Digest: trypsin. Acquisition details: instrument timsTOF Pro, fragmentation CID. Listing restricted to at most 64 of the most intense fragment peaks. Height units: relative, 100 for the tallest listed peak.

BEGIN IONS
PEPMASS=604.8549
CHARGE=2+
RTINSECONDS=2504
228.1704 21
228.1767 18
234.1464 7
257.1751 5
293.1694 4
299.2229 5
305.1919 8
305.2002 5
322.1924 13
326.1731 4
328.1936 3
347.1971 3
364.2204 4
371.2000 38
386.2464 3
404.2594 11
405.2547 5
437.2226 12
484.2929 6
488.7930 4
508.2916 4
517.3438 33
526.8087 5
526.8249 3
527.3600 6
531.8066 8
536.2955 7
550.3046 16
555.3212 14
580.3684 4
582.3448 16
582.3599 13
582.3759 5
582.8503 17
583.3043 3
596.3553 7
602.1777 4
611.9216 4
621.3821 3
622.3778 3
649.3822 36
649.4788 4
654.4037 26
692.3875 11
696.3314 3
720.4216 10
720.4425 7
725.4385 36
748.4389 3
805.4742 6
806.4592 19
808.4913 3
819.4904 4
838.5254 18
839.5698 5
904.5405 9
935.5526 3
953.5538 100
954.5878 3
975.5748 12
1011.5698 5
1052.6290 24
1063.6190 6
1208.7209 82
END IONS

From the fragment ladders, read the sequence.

The precursor sits at m/z 604.8549 with charge 2+, so the neutral mass is 1207.695 Da.

y ions read from the C-terminal end; the starting point is water plus a proton (19.018):
y2 234.1464: +215.1286 = a gap (could be K + S, in either order)
y3 305.1919: +71.0455 = A
y4 404.2594: +99.0675 = V
y5 517.3438: +113.0844 = L/I
y6 654.4037: +137.0599 = H
y7 725.4385: +71.0348 = A
y8 838.5254: +113.0869 = L/I
y9 953.5538: +115.0284 = D
y10 1052.6290: +99.0752 = V
Difference between MH+ and the last y ion: 156.07 = V with the terminal +57.02

b series, reading in from the N-terminus, initial value a proton (1.007):
b 371.2000: +370.1927 = an unread stretch
b 555.3212: +184.1212 = a gap (could be A + L/I, in either order)
b 692.3875: +137.0663 = H
b 805.4742: +113.0867 = L/I
b 904.5405: +99.0663 = V
b 975.5748: +71.0343 = A
From the last b ion up to MH+ less water: 215.12 = a gap (could be K + S, in either order)

These steps get as far as [+57.0215]-VVDLAHLVA<215.1286>, leaving the gaps open. Mass does not tell L from I, so L stands for either.

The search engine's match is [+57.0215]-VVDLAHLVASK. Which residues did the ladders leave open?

Gap 215.1286 -> SK (215.127)
Peptide mass: 1207.692 Da (calculated).

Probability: 0.85
Peak labels: {"228.1704": "a2", "234.1464": "y2", "305.1919": "y3", "322.1924": "int(LAH)", "328.1936": "int(VDL)", "371.2000": "b3", "386.2464": "y4-H2O", "404.2594": "y4", "437.2226": "int(DLAH)", "517.3438": "y5", "526.8087": "y10^2", "531.8066": "b10^2", "555.3212": "b5", "596.3553": "precursor-NH3^2", "654.4037": "y6", "692.3875": "b6", "725.4385": "y7", "805.4742": "b7", "838.5254": "y8", "904.5405": "b8", "935.5526": "y9-H2O", "953.5538": "y9", "975.5748": "b9", "1052.6290": "y10", "1208.7209": "precursor"}